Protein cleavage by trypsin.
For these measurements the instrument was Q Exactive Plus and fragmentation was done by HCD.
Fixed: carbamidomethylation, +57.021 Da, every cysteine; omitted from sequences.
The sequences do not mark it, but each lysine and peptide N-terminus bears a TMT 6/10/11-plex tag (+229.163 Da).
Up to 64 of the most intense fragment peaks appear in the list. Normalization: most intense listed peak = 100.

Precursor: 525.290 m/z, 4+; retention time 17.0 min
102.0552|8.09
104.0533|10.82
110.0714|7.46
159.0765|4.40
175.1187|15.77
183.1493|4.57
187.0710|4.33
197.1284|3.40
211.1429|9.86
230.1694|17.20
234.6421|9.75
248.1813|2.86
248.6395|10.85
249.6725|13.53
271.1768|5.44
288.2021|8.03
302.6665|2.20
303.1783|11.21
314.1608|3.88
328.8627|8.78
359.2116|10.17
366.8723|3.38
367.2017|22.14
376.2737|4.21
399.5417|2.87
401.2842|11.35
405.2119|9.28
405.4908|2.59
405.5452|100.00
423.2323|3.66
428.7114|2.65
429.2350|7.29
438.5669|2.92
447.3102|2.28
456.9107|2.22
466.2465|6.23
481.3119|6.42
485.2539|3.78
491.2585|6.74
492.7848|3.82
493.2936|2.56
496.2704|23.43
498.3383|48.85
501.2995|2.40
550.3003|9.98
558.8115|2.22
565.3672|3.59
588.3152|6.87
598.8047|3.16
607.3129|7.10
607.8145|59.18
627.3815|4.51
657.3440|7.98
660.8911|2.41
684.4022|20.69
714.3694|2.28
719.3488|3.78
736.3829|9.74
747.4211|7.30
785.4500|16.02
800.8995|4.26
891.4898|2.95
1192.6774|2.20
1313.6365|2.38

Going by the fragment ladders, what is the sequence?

For precursor m/z 525.290 and charge 4+: neutral mass 2097.131 Da.

With water plus a proton (19.018) as the starting point, the y ladder from the C-terminus reads:
y1 175.1187: +156.1009 = R
y2 288.2021: +113.0834 = L/I
y3 401.2842: +113.0821 = L/I
y4 498.3383: +97.0541 = P
y5 627.3815: +129.0432 = E
y6 684.4022: +57.0207 = G
y7 785.4500: +101.0478 = T
Step from the final y ion to the whole peptide (MH+): 1312.69 = a gap of unknown composition

Here is the b series, read from the N-terminus and starting from a proton (1.007):
b1 359.2116: +358.2043 = E with the terminal +229.16
b2 496.2704: +137.0588 = H

Given the precursor mass, the b ion at 496.2704 and the y ion at 785.4500 break bonds that are 817.43 apart: a gap of unknown composition

Sequence with mass gaps: EH<gap 817.43>TGEPLLR. I and L are not distinguished.

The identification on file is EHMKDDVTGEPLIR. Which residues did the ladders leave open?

- MK(+229.16)DDV: calculated 817.421, observed 817.43
The peptide's calculated mass is 2097.129 Da.

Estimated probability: 99%
Marked peaks: 405.55: b(6)+++, 607.81: b(6)++, 498.34: y(4), 496.27: b(2), 367.20: b(5)+++, 684.40: y(6), 230.17: whole tag, 785.45: y(7), 175.12: y(1), 249.67: y(4)++, 401.28: y(3), 248.64: b(2)++, 104.05: imm. M, 359.21: b(1), 550.30: b(5)++, 211.14: internal PL, 736.38: b(9)++, 328.86: b(4)+++, 102.06: imm. E, 288.20: y(2), 657.34: b(7)++, 110.07: imm. H, 588.32: internal KDD, 491.26: b(9)+++, 481.31: y(4)-NH3, 271.18: y(2)-NH3, 183.15: internal PL-CO, 627.38: y(5), 159.08: internal TG, 187.07: internal GE, 800.90: b(10)++, 314.16: b(3)++, 492.78: b(4)++, 598.80: b(6)-H2O++, 438.57: b(7)+++